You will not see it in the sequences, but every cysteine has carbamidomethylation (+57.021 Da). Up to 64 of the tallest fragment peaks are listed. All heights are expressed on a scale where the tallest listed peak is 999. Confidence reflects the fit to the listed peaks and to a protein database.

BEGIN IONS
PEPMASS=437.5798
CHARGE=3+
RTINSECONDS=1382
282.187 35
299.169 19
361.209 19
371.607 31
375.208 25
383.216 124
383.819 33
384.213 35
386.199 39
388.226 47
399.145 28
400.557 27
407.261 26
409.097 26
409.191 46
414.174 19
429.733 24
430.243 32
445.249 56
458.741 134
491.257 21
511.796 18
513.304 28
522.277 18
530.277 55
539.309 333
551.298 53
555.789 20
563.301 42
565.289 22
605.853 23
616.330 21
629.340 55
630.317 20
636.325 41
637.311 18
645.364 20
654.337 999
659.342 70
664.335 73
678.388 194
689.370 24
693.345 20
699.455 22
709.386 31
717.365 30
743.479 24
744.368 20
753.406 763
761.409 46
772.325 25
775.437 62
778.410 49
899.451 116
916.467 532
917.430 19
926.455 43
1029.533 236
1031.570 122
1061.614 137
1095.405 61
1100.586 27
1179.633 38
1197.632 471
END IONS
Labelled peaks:
383.216  y3
539.309  y5
654.337  y6
753.406  y7
916.467  y8
458.741  y8++
1029.533  y9
1100.586  y10
1197.632  y11
522.277  y5-NH3
636.325  y6-H2O
637.311  y6-NH3
899.451  y8-NH3
1179.633  y11-H2O
445.249  int(PALY)
659.342  int(PALYVD)
Sequence: LPALYVDGVHAR (firm, 99%)
Chemical formula: C60H95N17O16
Theoretical neutral mass: 1309.7143 Da
Precursor error: +2.5 ppm
Bond coverage: 8 of 11
Measured neutral mass: 1309.718 Da
Residues the ladder does not order: G8-V9, H10-R12

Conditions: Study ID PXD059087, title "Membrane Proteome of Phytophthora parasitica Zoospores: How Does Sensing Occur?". The biological source of the sample is Phytophthora nicotianae. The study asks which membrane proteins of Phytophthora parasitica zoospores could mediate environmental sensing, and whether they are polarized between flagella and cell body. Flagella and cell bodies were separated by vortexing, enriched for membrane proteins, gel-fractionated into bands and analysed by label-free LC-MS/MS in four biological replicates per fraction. Recorded for this sample: material: zoospore flagella membrane fraction; time: zoospore stage; medium: V8 liquid medium, then 2% water agar for 7 days, zoospores released in water; extract: membrane-enriched (Mem-PER), SDS-PAGE gel band in-gel tryptic digest. Protease for the digest: trypsin. Instrument used: timsTOF Pro.